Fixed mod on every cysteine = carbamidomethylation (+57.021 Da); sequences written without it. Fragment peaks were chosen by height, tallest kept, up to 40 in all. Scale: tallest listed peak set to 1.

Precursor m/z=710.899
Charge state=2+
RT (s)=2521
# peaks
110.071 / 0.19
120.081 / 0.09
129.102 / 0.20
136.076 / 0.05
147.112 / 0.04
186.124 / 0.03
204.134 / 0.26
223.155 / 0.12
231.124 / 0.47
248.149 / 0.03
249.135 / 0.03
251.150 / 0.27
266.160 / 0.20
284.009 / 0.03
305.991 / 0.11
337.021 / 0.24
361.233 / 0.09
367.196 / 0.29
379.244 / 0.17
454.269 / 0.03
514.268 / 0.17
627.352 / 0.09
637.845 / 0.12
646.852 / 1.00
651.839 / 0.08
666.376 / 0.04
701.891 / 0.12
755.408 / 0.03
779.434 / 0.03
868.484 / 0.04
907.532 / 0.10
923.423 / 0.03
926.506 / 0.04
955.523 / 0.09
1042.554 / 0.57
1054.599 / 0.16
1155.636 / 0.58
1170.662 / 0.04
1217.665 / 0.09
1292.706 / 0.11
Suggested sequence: KHLSSLQLFYGK 0.99
Modified residues: none
Formula: C67H105N17O17
Intensity explained: 83%
Protein match: Sodium channel modifier 1 (SCNM1, Q9BWG6)
Protein positions: 67-78
Protein's organism: Homo sapiens
Observed mass: 1419.783 Da
Residues the ladder does not order: none
Peak labels: 646.852 -> y(11)++, 1155.636 -> y(10), 1042.554 -> y(9), 367.196 -> y(3), 251.150 -> internal HL, 204.134 -> y(2), 129.102 -> y(1)-H2O, 266.160 -> b(2), 110.071 -> immonium H, 379.244 -> b(3), 514.268 -> y(4), 1054.599 -> b(9), 637.845 -> b(11)++, 223.155 -> internal HL-CO, 701.891 -> parent-H2O++, 1292.706 -> y(11), 907.532 -> b(8), 955.523 -> y(8), 1217.665 -> b(10), 120.081 -> immonium F, 627.352 -> y(5), 361.233 -> b(3)-H2O, 136.076 -> immonium Y, 147.112 -> y(1), 868.484 -> y(7), 755.408 -> y(6), 186.124 -> y(2)-H2O, 249.135 -> b(2)-NH3, 248.149 -> b(2)-H2O, 454.269 -> b(8)++

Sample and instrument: In terms of species, the sample is from Homo sapiens. Protease: trypsin. Peptide fragmentation: HCD.